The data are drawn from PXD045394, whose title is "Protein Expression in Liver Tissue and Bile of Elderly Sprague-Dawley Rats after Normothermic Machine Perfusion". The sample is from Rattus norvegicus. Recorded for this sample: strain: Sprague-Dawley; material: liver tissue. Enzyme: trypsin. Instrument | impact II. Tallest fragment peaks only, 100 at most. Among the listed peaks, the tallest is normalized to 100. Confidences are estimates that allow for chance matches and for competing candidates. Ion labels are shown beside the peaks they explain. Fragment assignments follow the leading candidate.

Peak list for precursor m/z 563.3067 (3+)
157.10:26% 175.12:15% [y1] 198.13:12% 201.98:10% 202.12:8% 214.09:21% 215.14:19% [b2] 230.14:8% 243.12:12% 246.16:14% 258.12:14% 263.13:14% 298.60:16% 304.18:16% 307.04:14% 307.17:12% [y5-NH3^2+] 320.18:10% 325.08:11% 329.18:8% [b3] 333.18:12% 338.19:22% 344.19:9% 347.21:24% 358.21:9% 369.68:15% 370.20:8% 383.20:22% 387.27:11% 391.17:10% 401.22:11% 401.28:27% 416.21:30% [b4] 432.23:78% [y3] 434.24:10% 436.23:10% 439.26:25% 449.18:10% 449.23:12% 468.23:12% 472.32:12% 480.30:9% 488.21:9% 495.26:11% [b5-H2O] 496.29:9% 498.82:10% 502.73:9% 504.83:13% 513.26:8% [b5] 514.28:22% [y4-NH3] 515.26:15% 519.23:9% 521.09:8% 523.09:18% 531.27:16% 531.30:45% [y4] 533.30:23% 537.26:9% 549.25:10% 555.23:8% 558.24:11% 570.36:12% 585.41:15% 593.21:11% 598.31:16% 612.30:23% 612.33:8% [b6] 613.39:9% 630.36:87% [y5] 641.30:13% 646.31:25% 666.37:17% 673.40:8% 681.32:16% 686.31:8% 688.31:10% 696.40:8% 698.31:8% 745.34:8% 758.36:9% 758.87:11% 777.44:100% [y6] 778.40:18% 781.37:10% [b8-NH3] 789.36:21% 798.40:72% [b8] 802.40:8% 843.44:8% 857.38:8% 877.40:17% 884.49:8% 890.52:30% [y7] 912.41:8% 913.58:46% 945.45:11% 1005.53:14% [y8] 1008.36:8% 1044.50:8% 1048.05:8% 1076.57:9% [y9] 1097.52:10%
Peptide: ITNSPVADLFVVWAR 0.99
Mods: none
Molecular formula: C79H122N20O21
Calculated mass: 1686.9093 Da
Matched intensity: 35%
Precursor neutral mass: 1686.898 Da
Cleavage: one end was not made by the enzyme
Order not fixed by the main ion series: I1-T2, W13-A14